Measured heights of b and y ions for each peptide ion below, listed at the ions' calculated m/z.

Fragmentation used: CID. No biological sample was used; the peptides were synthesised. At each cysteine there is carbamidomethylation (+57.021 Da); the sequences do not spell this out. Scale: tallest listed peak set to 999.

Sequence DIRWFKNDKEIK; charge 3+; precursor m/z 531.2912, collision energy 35
193.113; 1 "b3²⁺"
195.123; 5 "y3²⁺"
229.118; 87 "b2"
259.171; 11 "y4²⁺"
260.197; 484 "y2"
286.153; 10 "b4²⁺"
316.684; 12 "y5²⁺"
373.706; 113 "y6²⁺"
385.219; 88 "b3"
389.239; 35 "y3"
423.735; 80 "b6²⁺"
437.753; 33 "y7²⁺"
480.756; 87 "b7²⁺"
511.287; 73 "y8²⁺"
517.334; 230 "y4"
538.270; 51 "b8²⁺"
571.299; 71 "b4"
602.317; 209 "b9²⁺"
604.327; 66 "y9²⁺"
632.361; 142 "y5"
666.838; 857 "b10²⁺"
682.378; 324 "y10²⁺"
718.367; 312 "b5"
723.380; 999 "b11²⁺"
738.920; 14 "y11²⁺"
746.404; 258 "y6"
846.462; 156 "b6"
874.499; 32 "y7"
960.505; 19 "b7"
1021.568; 1 "y8"
1075.532; 31 "b8"
1203.627; 4 "b9"
1207.647; 1 "y9"
1332.670; 1 "b10"

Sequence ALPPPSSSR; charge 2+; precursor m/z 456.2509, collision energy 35
175.119; 11 "y1"
185.128; 19 "b2"
262.151; 4 "y2"
267.138; 1 "y5²⁺"
282.181; 8 "b3"
349.183; 1 "y3"
364.190; 999 "y7²⁺"
379.234; 3 "b4"
436.215; 6 "y4"
476.287; 1 "b5"
533.268; 1 "y5"
563.319; 4 "b6"
630.321; 13 "y6"
650.351; 1 "b7"
727.373; 45 "y7"
737.383; 3 "b8"

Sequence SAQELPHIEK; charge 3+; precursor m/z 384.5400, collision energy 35
147.113; 22 "y1"
159.076; 362 "b2"
195.123; 4 "y3²⁺"
263.653; 14 "y4²⁺"
276.155; 12 "y2"
287.135; 28 "b3"
312.179; 102 "y5²⁺"
368.721; 101 "y6²⁺"
389.239; 18 "y3"
416.178; 31 "b4"
433.243; 244 "y7²⁺"
497.272; 999 "y8²⁺"
503.254; 28 "b9²⁺"
526.298; 16 "y4"
529.262; 10 "b5"
532.790; 159 "y9²⁺"
623.351; 135 "y5"
626.314; 2 "b6"
736.435; 34 "y6"
763.373; 1 "b7"
865.478; 7 "y7"
876.457; 1 "b8"

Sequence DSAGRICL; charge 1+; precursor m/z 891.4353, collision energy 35
274.103; 6 "b3"
292.133; 6 "y2"
331.125; 5 "b4"
405.217; 9 "y3"
487.226; 45 "b5"
561.318; 5 "y4"
600.310; 17 "b6"
618.339; 11 "y5"
689.376; 18 "y6"
760.341; 36 "b7"
776.408; 999 "y7"

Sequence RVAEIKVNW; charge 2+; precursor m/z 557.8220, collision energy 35
205.097; 69 "y1"
256.177; 37 "b2"
285.174; 153 "b5²⁺"
319.140; 336 "y2"
327.214; 59 "b3"
330.197; 1 "y5²⁺"
349.221; 18 "b6²⁺"
398.756; 202 "b7²⁺"
418.208; 65 "y3"
430.237; 8 "y7²⁺"
456.257; 999 "b4"
479.771; 7 "y8²⁺"
546.303; 134 "y4"
569.341; 736 "b5"
659.388; 144 "y5"
697.436; 700 "b6"
788.430; 8 "y6"
796.504; 761 "b7"
859.467; 17 "y7"
910.547; 40 "b8"
958.536; 25 "y8"

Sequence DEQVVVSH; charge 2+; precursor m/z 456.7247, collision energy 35
156.077; 101 "y1"
221.126; 6 "y4²⁺"
243.109; 211 "y2"
245.077; 357 "b2"
270.661; 5 "y5²⁺"
334.690; 317 "y6²⁺"
342.177; 588 "y3"
373.135; 463 "b3"
399.211; 63 "y7²⁺"
441.246; 999 "y4"
472.204; 519 "b4"
540.314; 719 "y5"
571.272; 491 "b5"
668.373; 654 "y6"
670.341; 195 "b6"
757.373; 42 "b7"
797.415; 1 "y7"

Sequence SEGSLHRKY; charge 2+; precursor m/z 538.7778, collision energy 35
182.081; 21 "y1"
217.082; 134 "b2"
274.103; 37 "b3"
302.172; 35 "y4²⁺"
310.176; 62 "y2"
358.714; 13 "y5²⁺"
361.135; 41 "b4"
384.193; 11 "b7²⁺"
402.230; 51 "y6²⁺"
430.741; 999 "y7²⁺"
448.241; 864 "b8²⁺"
466.277; 231 "y3"
474.219; 25 "b5"
495.262; 87 "y8²⁺"
603.336; 369 "y4"
611.278; 106 "b6"
716.420; 96 "y5"
767.379; 78 "b7"
803.452; 44 "y6"
860.474; 169 "y7"
895.474; 23 "b8"